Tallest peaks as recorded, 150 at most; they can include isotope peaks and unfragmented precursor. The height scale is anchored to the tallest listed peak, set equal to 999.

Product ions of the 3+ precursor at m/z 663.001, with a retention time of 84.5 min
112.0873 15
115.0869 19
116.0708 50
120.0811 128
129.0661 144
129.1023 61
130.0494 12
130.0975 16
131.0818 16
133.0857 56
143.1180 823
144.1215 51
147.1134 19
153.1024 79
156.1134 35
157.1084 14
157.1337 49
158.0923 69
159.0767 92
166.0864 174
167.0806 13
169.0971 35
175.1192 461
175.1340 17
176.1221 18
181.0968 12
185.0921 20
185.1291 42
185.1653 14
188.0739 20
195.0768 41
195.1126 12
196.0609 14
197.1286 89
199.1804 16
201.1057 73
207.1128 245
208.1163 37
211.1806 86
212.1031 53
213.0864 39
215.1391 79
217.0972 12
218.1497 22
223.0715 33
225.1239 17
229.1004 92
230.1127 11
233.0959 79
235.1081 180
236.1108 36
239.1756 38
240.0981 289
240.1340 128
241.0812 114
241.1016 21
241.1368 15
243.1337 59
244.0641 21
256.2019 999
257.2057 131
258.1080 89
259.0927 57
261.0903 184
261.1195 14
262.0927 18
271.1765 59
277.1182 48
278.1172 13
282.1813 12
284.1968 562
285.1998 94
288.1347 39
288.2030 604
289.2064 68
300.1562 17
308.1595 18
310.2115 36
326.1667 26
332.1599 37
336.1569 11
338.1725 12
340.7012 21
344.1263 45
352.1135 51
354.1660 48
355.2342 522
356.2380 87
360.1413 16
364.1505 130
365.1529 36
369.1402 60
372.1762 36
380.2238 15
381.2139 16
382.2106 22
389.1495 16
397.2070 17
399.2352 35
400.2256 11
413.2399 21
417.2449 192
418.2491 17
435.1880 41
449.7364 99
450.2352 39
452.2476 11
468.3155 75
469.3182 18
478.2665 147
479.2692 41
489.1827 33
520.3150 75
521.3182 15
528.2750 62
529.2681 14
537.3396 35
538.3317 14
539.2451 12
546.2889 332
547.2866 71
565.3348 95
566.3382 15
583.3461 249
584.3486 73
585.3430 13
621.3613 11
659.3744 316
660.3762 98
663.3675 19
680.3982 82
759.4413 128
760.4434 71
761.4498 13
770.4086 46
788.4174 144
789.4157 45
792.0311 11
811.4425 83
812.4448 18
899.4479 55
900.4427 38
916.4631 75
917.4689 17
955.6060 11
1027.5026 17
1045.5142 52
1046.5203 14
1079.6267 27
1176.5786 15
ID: [Carbamidomethyl]-LLALDPMMEQEIEEIR - fair
Identified fragments: 256.20 [a2], 143.12 [a1], 288.20 [y2], 284.20 [b2], 355.23 [b3], 175.12 [y1], 546.29 [y4], 659.37 [y5], 240.10 [internal EQ-H2O], 583.35 [b5], 417.24 [y3], 261.09 [internal ME], 788.42 [y6], 257.21 [a2 M+1], 241.08 [internal EE-H2O], 449.74 [y7-H2O++], 660.38 [y5 M+1], 565.33 [b5-H2O], 285.20 [b2 M+1], 229.10 [internal PM], 258.11 [internal EQ], 356.24 [b3 M+1], 811.44 [b7], 680.40 [b6], 215.14 [internal EI-CO], 233.10 [internal ME-CO], 916.46 [y7], 468.32 [b4], 584.35 [b5 M+1], 201.11 [internal PM-CO], 158.09 [y1-NH3], 289.21 [y2 M+1], 528.28 [y4-H2O], 271.18 [y2-NH3], 243.13 [internal EI], 259.09 [internal EE], 899.45 [y7-NH3], 1045.51 [y8], 144.12 [a1 M+1], 157.13 [internal LA-CO], 354.17 [internal EIE-H2O], 770.41 [y6-H2O], 789.42 [y6 M+1], 344.13 [internal DPM], 185.13 [internal LA], 450.24 [y7-H2O++ M+1], 213.09 [internal DP], 372.18 [internal EIE], 399.24 [y3-H2O], 489.18 [internal PMME], 413.24 [internal LALD], 241.10 [internal EQ-H2O M+1], 185.09 [internal DP-CO], 262.09 [internal ME M+1], 176.12 [y1 M+1], 812.44 [b7 M+1], 469.32 [b4 M+1], 418.25 [y3 M+1], 225.12 [internal EI-H2O], 397.21 [internal ALDP], 1027.50 [y8-H2O], 917.47 [y7 M+1], 300.16 [internal ALD], 389.15 [internal MEQ], 360.14 [internal PMM], 112.09 [immonium R-NH3], 566.34 [b5-H2O M+1], 529.27 [y4-NH3], 157.11 [y1-H2O], 1046.52 [y8 M+1], 400.23 [y3-NH3], 230.11 [internal EQ-CO]

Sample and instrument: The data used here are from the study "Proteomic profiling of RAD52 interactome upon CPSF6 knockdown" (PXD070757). The material is from Homo sapiens. Cells lysed in HEPES/Triton buffer, anti-FLAG M2 agarose immunoprecipitation, SDS elution, short SDS-PAGE run, in-gel trypsin digestion, nanoLC-MS/MS on Q Exactive. Conditions of this sample: strain: HEK293T; material: cells; genotype: control shRNA; extract: anti-FLAG immunoprecipitation. Enzyme: trypsin. Recorded with HCD fragmentation (instrument: Q Exactive).